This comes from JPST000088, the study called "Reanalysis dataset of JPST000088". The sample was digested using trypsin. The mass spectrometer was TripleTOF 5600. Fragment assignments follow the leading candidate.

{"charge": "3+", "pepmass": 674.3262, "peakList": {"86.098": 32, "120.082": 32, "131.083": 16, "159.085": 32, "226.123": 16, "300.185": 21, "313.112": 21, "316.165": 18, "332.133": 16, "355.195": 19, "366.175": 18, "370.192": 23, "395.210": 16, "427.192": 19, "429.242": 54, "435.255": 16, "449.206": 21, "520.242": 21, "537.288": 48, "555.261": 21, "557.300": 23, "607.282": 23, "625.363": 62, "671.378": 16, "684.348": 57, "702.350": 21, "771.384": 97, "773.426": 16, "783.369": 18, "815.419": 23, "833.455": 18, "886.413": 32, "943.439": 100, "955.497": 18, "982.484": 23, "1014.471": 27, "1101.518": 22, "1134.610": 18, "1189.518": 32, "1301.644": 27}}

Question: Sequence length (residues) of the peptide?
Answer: 19 amino acid residues.

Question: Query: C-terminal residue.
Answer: Arginine, written R.

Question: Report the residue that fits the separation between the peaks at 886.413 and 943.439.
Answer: The gap equals 57.026 and corresponds to glycine (G), which has a residue mass of 57.021.

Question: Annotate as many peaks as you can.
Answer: 86.098: immonium L/I; 120.082: immonium F; 131.083: a2; 449.206: internal DFSV; 520.242: y4-NH3; 537.288: y4; 607.282: b6; 684.348: y5; 702.350: b7-H2O; 771.384: y6; 815.419: b8-H2O; 833.455: b8; 886.413: y7; 943.439: y8; 982.484: y18^2; 1014.471: y9; 1101.518: y10; 1301.644: y12

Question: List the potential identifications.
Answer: GTDFSVLLSSAGDSFSQFR, probability 0.99

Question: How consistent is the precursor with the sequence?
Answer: The theoretical m/z is 674.3252, which gives an error of +1.5 ppm.

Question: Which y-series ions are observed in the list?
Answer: y4, y5, y6, y7, y8, y9, y10, y12 and y18.